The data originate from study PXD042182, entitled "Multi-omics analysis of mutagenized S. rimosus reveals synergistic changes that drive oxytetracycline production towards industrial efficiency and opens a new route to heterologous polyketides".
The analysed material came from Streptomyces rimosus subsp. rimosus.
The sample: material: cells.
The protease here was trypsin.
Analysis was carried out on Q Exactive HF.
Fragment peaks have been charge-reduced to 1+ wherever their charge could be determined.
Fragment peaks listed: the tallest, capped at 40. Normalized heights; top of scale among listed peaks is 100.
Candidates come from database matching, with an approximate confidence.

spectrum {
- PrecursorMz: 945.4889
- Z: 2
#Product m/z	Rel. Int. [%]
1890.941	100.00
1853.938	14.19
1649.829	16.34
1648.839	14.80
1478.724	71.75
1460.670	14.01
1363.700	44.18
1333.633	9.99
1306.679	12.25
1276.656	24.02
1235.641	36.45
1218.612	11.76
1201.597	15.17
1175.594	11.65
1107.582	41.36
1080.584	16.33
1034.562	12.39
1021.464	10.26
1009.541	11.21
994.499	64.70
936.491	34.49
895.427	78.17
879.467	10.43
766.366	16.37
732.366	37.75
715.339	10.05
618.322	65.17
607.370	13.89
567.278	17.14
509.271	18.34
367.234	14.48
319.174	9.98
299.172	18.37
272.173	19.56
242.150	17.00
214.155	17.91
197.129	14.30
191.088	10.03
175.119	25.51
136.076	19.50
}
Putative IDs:
1. QLGLN(deam)GAQLVYNPSATSR (secure)
Molecular formula: C81H132N24O28 | Theoretical neutral mass: 1888.9643 Da | Matched intensity: 67% | Protein: N-carbamoyl-D-amino acid hydrolase (SRIMR7_07420, A0ABY3YWE5) | Location: 170-187 | Precursor neutral mass: 1888.963 Da
What each peak is:
175.119  y1 +R
618.322  y6
732.366  y7 +N
895.427  y8 +Y
994.499  y9 +V
1107.582  y10 +L
1235.641  y11 +Q
1306.679  y12 +A
1363.700  y13 +G
1478.724  y14 +N(deam)
1648.839  y16 +GL
242.150  b2 +QL
299.172  b3 +G
715.339  y7-NH3
1218.612  y11-NH3
509.271  b5-H2O
567.278  b6-NH3
879.467  b9-NH3
214.155  a2
936.491  parent-H2O(2+)
136.076  imm(Y)
1649.829  y16 iso1